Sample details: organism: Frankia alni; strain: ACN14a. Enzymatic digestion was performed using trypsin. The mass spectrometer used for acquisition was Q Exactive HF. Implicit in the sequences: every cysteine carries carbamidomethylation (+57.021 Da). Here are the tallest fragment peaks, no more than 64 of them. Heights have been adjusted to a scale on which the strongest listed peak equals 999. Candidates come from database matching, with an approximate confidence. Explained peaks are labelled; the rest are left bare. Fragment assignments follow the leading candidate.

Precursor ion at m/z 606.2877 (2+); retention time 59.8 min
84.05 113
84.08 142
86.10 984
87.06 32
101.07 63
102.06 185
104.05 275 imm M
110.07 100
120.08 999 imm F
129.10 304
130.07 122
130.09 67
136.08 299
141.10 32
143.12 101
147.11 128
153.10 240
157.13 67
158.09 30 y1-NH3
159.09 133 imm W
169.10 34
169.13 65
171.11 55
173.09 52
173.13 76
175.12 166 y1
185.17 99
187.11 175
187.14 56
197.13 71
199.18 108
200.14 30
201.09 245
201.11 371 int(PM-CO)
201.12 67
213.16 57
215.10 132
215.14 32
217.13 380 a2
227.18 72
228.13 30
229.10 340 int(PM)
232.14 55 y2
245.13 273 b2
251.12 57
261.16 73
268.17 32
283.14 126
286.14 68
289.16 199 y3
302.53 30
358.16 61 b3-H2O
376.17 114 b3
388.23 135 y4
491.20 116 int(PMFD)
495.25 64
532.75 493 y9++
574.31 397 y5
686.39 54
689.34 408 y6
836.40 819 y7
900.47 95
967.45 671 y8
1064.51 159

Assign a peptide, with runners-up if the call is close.
FPMFDWVGGR (confidence 0.99)

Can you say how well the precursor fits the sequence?
The theoretical m/z is 606.2870, which gives an error of +1.2 ppm.

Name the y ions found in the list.
y1, y2, y3, y4, y5, y6, y7, y8 and y9.